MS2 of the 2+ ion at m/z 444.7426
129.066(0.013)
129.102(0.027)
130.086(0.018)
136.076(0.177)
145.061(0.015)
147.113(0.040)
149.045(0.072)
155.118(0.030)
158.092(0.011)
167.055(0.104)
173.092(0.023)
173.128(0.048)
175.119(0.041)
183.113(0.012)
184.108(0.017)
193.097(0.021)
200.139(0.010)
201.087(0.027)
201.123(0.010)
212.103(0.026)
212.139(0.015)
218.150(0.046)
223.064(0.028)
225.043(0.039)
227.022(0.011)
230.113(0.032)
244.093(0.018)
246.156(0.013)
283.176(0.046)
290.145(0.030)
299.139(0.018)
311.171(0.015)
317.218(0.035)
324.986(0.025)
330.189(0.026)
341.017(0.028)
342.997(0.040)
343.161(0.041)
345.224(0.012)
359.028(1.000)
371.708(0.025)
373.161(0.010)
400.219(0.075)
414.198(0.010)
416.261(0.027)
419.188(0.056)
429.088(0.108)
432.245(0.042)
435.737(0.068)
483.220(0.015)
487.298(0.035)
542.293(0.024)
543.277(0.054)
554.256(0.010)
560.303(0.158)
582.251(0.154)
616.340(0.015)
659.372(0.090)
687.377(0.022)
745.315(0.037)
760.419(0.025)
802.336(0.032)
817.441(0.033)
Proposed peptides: {"AGTVQDVAK": 0.99}
Elemental formula: C37H65N11O14 | Calculated mass: 887.4712 Da | Bonds covered: 8 of 8 | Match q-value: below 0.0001 | Protein: Glutamate--cysteine ligase (CHLRE_02g077100v5, A8IA77) | Organism: Chlamydomonas reinhardtii | Measured neutral mass: 887.471 Da
Identified fragments:
  129.066 b2
  129.102 y1-H2O
  130.086 y1-NH3
  147.113 y1
  200.139 y2-H2O
  201.123 y2-NH3
  212.103 b3-H2O
  218.150 y2
  230.113 b3
  311.171 b4-H2O
  317.218 y3
  330.189 y6²⁺
  343.161 internal VQD
  371.708 y7-H2O²⁺
  400.219 y8-H2O²⁺
  414.198 internal QDVA
  432.245 y4
  435.737 p-H2O²⁺
  542.293 y5-H2O
  543.277 y5-NH3
  554.256 b6-H2O
  560.303 y5
  659.372 y6
  760.419 y7
  817.441 y8
Another precursor seems to contribute: SGYYEDR (2+, m/z 445.19): b2 145.061, y1 175.119, y2 290.145, y3 419.188, y4 582.251, y5 745.315, y6 802.336

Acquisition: Source organism: Chlamydomonas reinhardtii. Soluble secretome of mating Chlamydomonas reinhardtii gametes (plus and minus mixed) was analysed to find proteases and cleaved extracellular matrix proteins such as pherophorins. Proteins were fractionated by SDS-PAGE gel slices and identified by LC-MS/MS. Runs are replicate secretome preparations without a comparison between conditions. Experimental condition: material: soluble secretome of mating gametes; extract: SDS-PAGE gel slice, tryptic digest. Protease used: trypsin. Instrument for these spectra: Orbitrap Fusion.